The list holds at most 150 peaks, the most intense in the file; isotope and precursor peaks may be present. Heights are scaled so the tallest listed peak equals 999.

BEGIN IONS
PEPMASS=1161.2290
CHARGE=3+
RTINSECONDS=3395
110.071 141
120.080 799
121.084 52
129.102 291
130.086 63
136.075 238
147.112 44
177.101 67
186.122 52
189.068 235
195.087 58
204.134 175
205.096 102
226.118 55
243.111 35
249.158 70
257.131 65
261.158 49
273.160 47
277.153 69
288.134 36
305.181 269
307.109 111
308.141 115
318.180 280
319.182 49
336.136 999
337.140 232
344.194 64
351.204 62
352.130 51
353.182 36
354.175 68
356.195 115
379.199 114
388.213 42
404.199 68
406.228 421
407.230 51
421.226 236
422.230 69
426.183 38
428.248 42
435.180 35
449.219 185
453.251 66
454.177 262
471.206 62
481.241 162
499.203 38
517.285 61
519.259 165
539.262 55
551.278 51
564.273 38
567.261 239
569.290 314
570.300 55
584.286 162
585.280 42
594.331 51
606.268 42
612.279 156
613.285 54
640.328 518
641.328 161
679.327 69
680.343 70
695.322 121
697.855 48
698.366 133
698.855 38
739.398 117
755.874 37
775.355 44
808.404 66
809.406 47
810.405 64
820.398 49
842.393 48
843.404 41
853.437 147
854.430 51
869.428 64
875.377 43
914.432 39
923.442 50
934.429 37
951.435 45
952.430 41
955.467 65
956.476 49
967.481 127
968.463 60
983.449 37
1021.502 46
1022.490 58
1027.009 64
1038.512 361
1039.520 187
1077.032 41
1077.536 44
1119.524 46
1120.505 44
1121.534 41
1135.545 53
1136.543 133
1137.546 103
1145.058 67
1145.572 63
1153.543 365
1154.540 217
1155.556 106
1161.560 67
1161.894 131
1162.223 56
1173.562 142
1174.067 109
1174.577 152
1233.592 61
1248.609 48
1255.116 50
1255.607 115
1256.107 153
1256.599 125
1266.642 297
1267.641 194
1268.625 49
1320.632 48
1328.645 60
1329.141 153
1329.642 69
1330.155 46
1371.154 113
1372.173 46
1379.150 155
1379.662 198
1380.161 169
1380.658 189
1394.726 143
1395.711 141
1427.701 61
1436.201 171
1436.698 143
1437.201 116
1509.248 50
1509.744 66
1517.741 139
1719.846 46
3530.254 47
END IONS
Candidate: MGFLYLTFYGHTWQVQDKIDANNVAYTTGK
Reliability: almost certain
PTMs: none; Formula: C161H233N39O46S; Precursor mass error: -4.6 ppm; Explained intensity: 70%; Bond coverage: 22 of 29; From protein: Gamma-butyrobetaine dioxygenase (BBOX1, O75936); Organism: Homo sapiens; Residues whose order the peaks leave open: M1-G2, H11-D17
Assigned peaks: b3 (336.136) | F immonium (120.080) | y6 (640.328) | y4 (406.228) | y11 (1153.543) | y10 (1038.512) | y5 (569.290) | y12 (1266.642) | y1-H2O (129.102) | internal-GFL (318.180) | y3 (305.181) | Y immonium (136.075) | a4 (421.226) | b2 (189.068) | b3 iso1 (337.140) | y11 iso1 (1154.540) | y24++ iso1 (1379.662) | y12 iso1 (1267.641) | y24++ iso3 (1380.658) | y10 iso1 (1039.520) | b4 (449.219) | y2 (204.134) | y24++ iso2 (1380.161) | a5 (584.286) | internal-GFLY (481.241) | y6 iso1 (641.328) | b5 (612.279) | y24++ (1379.150) | y23++ iso1 (1329.141) | y22++ iso2 (1256.107) | y21++ iso2 (1174.577) | y8 (853.437) | y13 (1394.726) | y21++ (1173.562) | H immonium (110.071) | b9 (1136.543) | y9 (967.481) | y22++ iso3 (1256.599) | y7 (739.398) | y22++ iso1 (1255.607) | a3 (308.141) | y21++ iso1 (1174.067) | b9 iso1 (1137.546) | internal-GF (205.096) | internal-LY-CO (249.158) | internal-LY (277.153) | y23++ iso2 (1329.642) | a4 iso1 (422.230) | internal-GF-CO (177.101) | y20++ (1145.058) | b7-H2O (808.404) | b8-H2O (955.467) | y15-H2O++ (810.405) | y1-NH3 (130.086) | y23++ (1328.645) | internal-GH (195.087) | b5 iso1 (613.285) | y11-H2O (1135.545) | F immonium iso1 (121.084) | y2-H2O (186.122) | y5-H2O (551.278) | y4 iso1 (407.230) | y22++ (1255.116) | b8-H2O iso1 (956.476) | internal-FL (261.158) | internal-GFL iso1 (319.182) | y12-H2O (1248.609) | y13++ (697.855) | b7-H2O iso1 (809.406) | y10-NH3 (1021.502) | y16-NH3 (1719.846) | y23++ iso3 (1330.155) | y1 (147.112) | y4-H2O (388.213) | internal-KIDA (428.248) | b15-NH3++ (914.432) | internal-TW (288.134)

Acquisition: The biological material was derived from Homo sapiens. The protein sample was treated with trypsin for digestion. Fragmented by HCD.